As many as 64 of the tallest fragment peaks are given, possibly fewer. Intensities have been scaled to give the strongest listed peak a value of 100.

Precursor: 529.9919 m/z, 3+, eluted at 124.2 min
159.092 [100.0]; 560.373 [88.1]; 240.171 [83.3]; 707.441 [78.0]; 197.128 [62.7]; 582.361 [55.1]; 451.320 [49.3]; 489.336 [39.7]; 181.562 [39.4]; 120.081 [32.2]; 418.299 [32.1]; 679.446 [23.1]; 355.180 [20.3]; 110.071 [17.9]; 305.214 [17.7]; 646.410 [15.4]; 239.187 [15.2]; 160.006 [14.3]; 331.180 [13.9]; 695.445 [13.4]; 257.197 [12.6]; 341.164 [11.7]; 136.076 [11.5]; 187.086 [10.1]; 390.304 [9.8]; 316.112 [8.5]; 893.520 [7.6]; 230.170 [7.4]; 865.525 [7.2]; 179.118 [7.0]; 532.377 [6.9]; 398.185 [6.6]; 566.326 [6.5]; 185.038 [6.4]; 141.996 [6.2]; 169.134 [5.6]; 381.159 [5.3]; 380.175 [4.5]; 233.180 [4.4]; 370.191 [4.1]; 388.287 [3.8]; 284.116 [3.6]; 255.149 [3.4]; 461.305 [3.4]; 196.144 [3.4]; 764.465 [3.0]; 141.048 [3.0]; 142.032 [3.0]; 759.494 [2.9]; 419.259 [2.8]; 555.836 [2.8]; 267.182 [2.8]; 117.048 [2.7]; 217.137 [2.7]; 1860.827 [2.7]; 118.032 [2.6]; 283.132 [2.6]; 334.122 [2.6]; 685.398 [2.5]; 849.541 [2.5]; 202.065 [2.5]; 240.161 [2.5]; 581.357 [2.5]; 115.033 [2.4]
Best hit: (tmtpro)-LAAFWLMK(tmtpro)
Probability: 0.99
Runners-up: none close
Calculated monoisotopic mass: 1586.9504 Da | Error: +2.2 ppm | Explained intensity: 54% | Backbone bonds with an ion: 7 of 7 | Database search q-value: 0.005
Annotated peaks:
- y1, 451.320
- y2, 582.361
- y3, 695.445
- b1, 418.299
- b2, 489.336
- b3, 560.373
- b4, 707.441
- b5, 893.520
- a1, 390.304
- a3, 532.377
- a4, 679.446
- a5, 865.525
- imm. F, 120.081
- imm. W, 159.092
- whole tag, 305.214

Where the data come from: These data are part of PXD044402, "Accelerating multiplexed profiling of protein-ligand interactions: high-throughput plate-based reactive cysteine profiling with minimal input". Source species: Homo sapiens. The sample: strain: HEK293T; material: cell lysate; extract: DBIA-labelled cysteine peptides, streptavidin enrichment. The peptides result from digestion with trypsin. Which instrument and fragmentation? Orbitrap Eclipse and HCD.